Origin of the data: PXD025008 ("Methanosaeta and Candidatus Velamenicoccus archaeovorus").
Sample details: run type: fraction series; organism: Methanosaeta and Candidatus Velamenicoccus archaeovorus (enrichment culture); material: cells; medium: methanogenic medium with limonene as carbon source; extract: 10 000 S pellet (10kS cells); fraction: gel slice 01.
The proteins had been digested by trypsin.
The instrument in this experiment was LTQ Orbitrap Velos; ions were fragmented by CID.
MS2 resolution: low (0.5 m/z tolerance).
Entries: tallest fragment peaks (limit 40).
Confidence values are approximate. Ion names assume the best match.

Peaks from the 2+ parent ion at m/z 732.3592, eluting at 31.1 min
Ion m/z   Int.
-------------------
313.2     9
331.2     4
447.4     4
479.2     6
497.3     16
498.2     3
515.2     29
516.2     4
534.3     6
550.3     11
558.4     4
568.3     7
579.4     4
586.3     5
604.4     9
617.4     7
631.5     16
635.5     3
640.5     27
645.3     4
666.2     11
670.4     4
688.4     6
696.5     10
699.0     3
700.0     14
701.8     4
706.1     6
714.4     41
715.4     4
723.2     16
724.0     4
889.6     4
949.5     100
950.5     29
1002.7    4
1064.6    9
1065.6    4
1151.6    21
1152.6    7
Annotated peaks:
  313.2 b3
  497.3 b5-H2O
  515.2 b5
  516.2 b5 iso1
  579.4 y5
  631.5 y12-H2O++
  640.5 y12++
  723.2 precursor-H2O++
  949.5 y9
  950.5 y9 iso1
  1064.6 y10
  1065.6 y10 iso1
  1151.6 y11
  1152.6 y11 iso1
Shortlist:
1. ALQSDPDASYAAVR: 99%
Modified residues: none; Mass error: -0.9 ppm; Share of listed intensity explained: 61%; Backbone bonds with an ion: 5 of 13